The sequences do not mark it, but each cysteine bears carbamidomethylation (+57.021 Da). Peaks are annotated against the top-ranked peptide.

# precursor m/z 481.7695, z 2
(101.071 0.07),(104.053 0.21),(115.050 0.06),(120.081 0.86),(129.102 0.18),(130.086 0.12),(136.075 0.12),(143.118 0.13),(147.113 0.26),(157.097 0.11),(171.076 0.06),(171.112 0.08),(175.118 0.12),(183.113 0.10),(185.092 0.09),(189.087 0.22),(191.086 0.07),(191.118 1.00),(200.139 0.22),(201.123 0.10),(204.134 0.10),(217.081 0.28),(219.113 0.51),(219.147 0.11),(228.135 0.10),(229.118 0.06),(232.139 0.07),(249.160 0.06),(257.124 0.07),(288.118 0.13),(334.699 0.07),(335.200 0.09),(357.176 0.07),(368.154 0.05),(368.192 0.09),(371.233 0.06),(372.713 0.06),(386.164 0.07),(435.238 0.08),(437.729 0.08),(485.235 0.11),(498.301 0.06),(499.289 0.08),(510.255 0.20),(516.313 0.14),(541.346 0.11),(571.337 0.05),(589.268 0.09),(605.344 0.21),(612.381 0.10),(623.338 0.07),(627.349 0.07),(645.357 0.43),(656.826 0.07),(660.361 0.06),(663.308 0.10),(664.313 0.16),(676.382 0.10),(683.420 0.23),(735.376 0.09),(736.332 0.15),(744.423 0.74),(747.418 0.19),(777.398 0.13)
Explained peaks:
- 147.113: y1+ +K
- 516.313: y4+ +QQI
- 645.357: y5+ +E
- 744.423: y6+ +V
- 372.713: y6++
- 219.113: b2+ +AF
- 129.102: y1-H2O+
- 130.086: y1-NH3+
- 498.301: y4-H2O+
- 499.289: y4-NH3+
- 627.349: y5-H2O+
- 191.118: a2+
- 201.123: VE-CO internal
- 229.118: VE internal
- 257.124: QQ internal
- 357.176: VEQ internal
- 368.154: EQQ-H2O internal
- 386.164: EQQ internal
- 485.235: VEQQ internal
- 101.071: immonium Q
- 120.081: immonium F
Top candidate: AFVEQQIK
Match confidence: high
Not ruled out: none close
Elemental formula: C44H71N11O13 | Intensity explained: 50% | Cleavages seen: 4 of 7 | Precursor neutral mass: 961.524 Da

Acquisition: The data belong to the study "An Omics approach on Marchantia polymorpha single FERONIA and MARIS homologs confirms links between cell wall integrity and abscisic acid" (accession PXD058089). The sample was sourced from Marchantia polymorpha. Experimental condition: run type: fraction series; material: thallus with rhizoids; pooled conditions: Tak-1, Tak-2, Mpfer-1, Mpmri-1; extract: strong cation exchange fractionation; fraction: SCX fraction 6. Digestion enzyme: trypsin. The instrument was Q Exactive Plus, and the fragmentation method was HCD.